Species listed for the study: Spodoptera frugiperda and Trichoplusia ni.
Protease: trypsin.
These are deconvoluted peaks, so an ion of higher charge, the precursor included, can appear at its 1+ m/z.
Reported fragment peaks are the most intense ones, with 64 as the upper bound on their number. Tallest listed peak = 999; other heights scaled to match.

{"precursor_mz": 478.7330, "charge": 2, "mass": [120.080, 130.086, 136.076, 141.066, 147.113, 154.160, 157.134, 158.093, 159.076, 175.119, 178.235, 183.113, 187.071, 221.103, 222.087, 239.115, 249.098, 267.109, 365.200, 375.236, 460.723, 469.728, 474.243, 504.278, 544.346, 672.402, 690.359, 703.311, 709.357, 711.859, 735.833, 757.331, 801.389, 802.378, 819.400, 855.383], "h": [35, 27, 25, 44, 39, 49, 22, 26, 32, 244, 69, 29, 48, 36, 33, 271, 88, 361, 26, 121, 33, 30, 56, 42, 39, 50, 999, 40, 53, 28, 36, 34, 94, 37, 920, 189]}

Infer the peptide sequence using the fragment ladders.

The neutral mass of the precursor (m/z 478.7330, 2+) is 955.451 Da.

y series from the C-terminal end, starting value H2O + H+ (19.018):
y1 175.119: +156.101 = R
y3 375.236: +200.117 = maybe L/I + S, or T + V; order not shown
y4 504.278: +129.042 = E
y5 690.359: +186.081 = W
y6 819.400: +129.041 = E
MH+ exceeds the last y ion by 137.06, corresponding to H

Together the steps give HEWE[gap 200.117]R, with each open stretch written as its mass.

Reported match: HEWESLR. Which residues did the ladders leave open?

SL weighs 200.116, for the gap of 200.117.
Total: 955.451 Da calculated, 955.451 Da from the precursor.

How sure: 0.99
Annotated peaks:
m/z 158.093: y1-NH3
m/z 175.119: y1
m/z 239.115: a2
m/z 249.098: b2-H2O
m/z 267.109: b2
m/z 375.236: y3
m/z 469.728: p-H2O^2+
m/z 504.278: y4
m/z 690.359: y5
m/z 801.389: y6-H2O
m/z 802.378: y6-NH3
m/z 819.400: y6